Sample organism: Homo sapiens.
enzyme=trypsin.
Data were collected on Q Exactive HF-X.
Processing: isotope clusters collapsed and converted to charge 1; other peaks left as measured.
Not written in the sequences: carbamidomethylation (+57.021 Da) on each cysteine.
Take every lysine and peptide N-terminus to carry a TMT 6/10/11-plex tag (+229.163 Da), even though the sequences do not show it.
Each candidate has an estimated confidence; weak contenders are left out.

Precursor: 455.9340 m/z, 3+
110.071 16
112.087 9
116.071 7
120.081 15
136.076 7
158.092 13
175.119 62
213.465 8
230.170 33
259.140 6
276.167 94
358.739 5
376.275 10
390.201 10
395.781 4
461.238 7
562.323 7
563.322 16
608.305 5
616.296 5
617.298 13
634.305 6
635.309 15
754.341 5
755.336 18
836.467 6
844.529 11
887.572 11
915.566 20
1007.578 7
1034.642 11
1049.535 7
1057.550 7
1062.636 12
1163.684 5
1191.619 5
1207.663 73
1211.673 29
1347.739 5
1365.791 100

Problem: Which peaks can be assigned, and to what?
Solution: y1 175.119, y6 1007.578, b2++ 358.739, b3 844.529, b4 915.566, b5 1062.636, y1-NH3 158.092, a4 887.572, a5 1034.642, precursor 1365.791, R-NH3 immonium 112.087, F immonium 120.081, cleaved tag 230.170

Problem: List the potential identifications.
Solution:
#1 EKQAFER | 0.99

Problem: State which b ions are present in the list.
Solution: b2, b3, b4 and b5.

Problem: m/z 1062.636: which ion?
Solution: m/z 1062.636, ion b5, the first 5 residues (EKQAF), charge 1+.

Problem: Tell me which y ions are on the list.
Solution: y1 and y6.